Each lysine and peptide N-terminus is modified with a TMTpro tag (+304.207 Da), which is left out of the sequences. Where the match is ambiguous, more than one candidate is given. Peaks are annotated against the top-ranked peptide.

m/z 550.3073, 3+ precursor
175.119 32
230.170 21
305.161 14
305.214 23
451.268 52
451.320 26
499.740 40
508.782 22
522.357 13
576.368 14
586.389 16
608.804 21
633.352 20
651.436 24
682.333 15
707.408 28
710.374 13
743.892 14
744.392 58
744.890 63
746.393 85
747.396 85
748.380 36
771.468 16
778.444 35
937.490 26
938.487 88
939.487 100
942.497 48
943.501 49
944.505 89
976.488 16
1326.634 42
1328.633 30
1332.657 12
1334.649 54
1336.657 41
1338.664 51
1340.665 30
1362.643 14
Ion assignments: none made
Interpretation: no reliable match

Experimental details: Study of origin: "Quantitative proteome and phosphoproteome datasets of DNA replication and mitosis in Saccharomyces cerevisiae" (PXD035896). Taxon: Saccharomyces cerevisiae. Proteolysis: trypsin. These are HCD spectra.